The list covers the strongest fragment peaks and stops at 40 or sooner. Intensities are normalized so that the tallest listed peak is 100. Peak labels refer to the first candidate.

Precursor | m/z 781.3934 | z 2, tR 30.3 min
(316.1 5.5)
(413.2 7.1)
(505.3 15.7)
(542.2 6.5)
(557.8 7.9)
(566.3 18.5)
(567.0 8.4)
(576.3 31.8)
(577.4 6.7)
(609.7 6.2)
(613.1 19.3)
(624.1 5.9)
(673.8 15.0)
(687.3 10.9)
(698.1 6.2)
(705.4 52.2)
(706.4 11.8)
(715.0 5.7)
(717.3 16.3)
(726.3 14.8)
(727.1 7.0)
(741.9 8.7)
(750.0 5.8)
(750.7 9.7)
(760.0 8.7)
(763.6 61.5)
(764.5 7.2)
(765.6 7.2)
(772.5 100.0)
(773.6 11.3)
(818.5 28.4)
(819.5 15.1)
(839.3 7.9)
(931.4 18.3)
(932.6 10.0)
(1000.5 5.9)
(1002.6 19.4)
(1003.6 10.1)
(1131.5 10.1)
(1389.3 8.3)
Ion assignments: 316.1: b3; 413.2: b4-H2O; 505.3: y4; 542.2: b5-H2O; 566.3: y10 2+; 576.3: y5; 577.4: y5 isotope; 613.1: b6-H2O; 624.1: y11 2+; 673.8: y12 2+; 687.3: y6-H2O; 705.4: y6; 706.4: y6 isotope; 717.3: y13 2+; 726.3: b7-H2O; 727.1: b7-H2O isotope; 772.5: p-H2O 2+; 818.5: y7; 819.5: y7 isotope; 839.3: b8-H2O; 1002.6: y9; 1003.6: y9 isotope; 1131.5: y10
Match: ESVDEALIEASKDR, secure
Modifications: none
Elemental formula: C64H108N18O27
Intensity explained: 69%
Protein: Glyceraldehyde-3-phosphate dehydrogenase, putative (Tb09.211.1370, Q38E18)
Location: 270-283
Taxon: Trypanosoma brucei
Measured neutral mass: 1560.772 Da
Residues whose order the peaks leave open: A6-L7, S11-R14

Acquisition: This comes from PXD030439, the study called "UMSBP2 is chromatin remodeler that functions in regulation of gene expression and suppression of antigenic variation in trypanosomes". The sample analysed here came from Trypanosoma brucei. Sample details: material: cell lysate; treatment: affinity pull-down with TbUMSBP2 bait; extract: high-salt eluate, SDS-PAGE gel band, tryptic digest. Proteolysis: trypsin. The peptide ions were fragmented by CID; the mass spectrometer was LTQ Orbitrap. Fragment m/z values are accurate only to about 0.5.